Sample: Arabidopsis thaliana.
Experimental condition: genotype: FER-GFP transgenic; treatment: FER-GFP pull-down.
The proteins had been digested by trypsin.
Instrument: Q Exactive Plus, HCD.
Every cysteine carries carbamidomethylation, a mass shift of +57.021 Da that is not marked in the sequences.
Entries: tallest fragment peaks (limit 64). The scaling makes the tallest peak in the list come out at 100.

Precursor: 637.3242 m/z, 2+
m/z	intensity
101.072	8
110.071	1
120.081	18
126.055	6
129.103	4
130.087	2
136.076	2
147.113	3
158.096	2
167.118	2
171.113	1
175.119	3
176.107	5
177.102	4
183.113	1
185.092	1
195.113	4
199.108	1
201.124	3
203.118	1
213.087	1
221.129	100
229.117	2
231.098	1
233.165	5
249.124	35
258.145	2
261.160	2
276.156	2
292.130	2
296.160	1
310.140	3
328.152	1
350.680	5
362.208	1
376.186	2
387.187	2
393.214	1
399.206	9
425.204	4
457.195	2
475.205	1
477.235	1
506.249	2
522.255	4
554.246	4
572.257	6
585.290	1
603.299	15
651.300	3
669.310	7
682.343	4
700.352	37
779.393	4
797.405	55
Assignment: TFIDPPPTEEK, high
Formula: C58H88N12O20; Precursor error: +7.9 ppm; Matched intensity: 88%; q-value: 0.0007; Neutral mass: 1272.634 Da; Order not shown by the fragments: T1-F2, T8-E9
Annotation: 120.081 immonium F, 129.103 y1-18, 130.087 y1-17, 147.113 y1, 167.118 internal PP-28, 171.113 internal PT-28, 185.092 internal DP-28, 195.113 internal PP, 199.108 internal PT, 201.124 internal ID-28, 213.087 internal DP, 221.129 a2, 229.117 internal ID, 231.098 internal TE, 233.165 internal FI-28, 249.124 b2, 258.145 y2-18, 261.160 internal FI, 276.156 y2, 296.160 internal PPT, 310.140 internal DPP, 328.152 internal PTE, 350.680 y6^2, 362.208 b3, 376.186 internal FID, 387.187 y3-18, 393.214 internal PPPT, 399.206 y7^2, 425.204 internal PPTE, 457.195 internal PTEE, 477.235 b4, 506.249 y4, 522.255 internal PPPTE, 554.246 internal PPTEE, 585.290 y5-18, 603.299 y5, 651.300 internal PPPTEE, 682.343 y6-18, 700.352 y6, 779.393 y7-18, 797.405 y7